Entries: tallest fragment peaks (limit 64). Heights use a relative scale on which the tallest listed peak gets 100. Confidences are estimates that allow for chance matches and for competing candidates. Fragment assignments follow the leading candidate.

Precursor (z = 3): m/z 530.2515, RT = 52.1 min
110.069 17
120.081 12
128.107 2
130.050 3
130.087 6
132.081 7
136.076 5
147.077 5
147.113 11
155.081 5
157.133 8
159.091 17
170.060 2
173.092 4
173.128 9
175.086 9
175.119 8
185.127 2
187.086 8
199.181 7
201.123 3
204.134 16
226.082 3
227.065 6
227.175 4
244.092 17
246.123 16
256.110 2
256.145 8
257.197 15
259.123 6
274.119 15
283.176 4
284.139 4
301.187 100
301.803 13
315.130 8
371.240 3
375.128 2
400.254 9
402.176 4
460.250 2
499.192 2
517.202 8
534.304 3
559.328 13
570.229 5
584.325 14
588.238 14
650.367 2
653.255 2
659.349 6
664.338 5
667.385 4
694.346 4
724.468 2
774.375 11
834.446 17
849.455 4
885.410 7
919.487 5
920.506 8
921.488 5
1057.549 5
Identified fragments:
  301.19 y3
  159.09 imm(W)
  244.09 int QD
  246.12 a2
  204.13 y2
  274.12 b2
  588.24 b5
  774.38 y7
  147.11 y1
  400.25 y4
  517.20 b4
  315.13 int QDA
  885.41 y8-NH3
  130.09 y1-NH3
  659.35 y6
  570.23 b5-H2O
  155.08 int PG
  402.18 b3
  283.18 y3-H2O
  499.19 b4-H2O
  256.11 b2-H2O
  375.13 int DGW[Oxidation]
Suggested sequence: SWQDAVQDGW[Oxidation]VPGK - fair
Neutral mass: 1587.733 Da

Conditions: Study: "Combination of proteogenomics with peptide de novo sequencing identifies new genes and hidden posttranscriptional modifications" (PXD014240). Species: Sordaria macrospora. Conditions of this sample: strain: R19027 (wild type); genotype: wild type; genome: PRJNA391581; material: mycelium; time: 7 days; medium: BMM liquid medium; method: trypsin digestion, pH 8. Proteins were proteolysed with trypsin.